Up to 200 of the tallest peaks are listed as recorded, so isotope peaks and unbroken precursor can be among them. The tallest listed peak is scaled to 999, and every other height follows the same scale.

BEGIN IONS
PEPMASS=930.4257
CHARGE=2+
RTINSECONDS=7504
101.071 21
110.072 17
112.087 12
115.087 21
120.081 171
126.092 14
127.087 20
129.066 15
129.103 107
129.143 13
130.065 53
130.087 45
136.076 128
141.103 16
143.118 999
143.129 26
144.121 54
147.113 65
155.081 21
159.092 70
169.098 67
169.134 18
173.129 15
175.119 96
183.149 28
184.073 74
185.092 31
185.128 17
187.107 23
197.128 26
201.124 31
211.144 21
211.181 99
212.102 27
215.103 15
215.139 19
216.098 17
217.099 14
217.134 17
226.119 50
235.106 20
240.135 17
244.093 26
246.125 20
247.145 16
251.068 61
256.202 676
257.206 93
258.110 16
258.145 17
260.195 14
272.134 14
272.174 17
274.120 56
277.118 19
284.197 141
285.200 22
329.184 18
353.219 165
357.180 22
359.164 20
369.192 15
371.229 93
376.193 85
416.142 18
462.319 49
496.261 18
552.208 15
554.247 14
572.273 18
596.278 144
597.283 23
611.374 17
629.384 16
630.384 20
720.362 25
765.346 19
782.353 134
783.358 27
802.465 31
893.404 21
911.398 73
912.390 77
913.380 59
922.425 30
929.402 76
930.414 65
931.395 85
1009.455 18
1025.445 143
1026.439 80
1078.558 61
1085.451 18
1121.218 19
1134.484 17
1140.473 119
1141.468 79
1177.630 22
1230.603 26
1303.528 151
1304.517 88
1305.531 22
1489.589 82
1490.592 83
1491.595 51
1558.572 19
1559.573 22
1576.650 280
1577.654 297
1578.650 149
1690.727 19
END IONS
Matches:
1) (cam)-LISWYDNEWGYSNR (70%)
Measured neutral mass: 1858.837 Da
Fragment annotation:
immonium R-NH3: 112.087
immonium Y: 136.076
a1: 143.118
a1 isotope: 144.121
immonium W: 159.092
internal-IS-CO: 173.129
y1: 175.119
internal-IS: 201.124
internal-NE-CO: 216.098
internal-NE: 244.093
internal-SW-CO: 246.125
a2: 256.202
a2 isotope: 257.206
y2-NH3: 272.134
internal-SW: 274.120
b2: 284.197
b2 isotope: 285.200
b3-H2O: 353.219
y3-NH3: 359.164
b3: 371.229
y3: 376.193
internal-SWYD: 552.208
y5: 596.278
y5 isotope: 597.283
b5: 720.362
y6: 782.353
y6 isotope: 783.358
y7: 911.398
p++: 930.414
y8: 1025.445
y8 isotope: 1026.439
y9: 1140.473
y9 isotope: 1141.468
y10: 1303.528
y11: 1489.589
y11 isotope: 1490.592
y11 2nd isotope: 1491.595
y12: 1576.650
y12 isotope: 1577.654
y12 2nd isotope: 1578.650

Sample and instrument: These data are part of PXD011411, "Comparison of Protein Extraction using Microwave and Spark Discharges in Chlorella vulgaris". Sample source (organism): Chlorella vulgaris. Sample details: material: whole cells; treatment: spark discharge; extract: pellet; time: directly processed. The protease used was trypsin. Instrument: Q Exactive; fragmentation: HCD.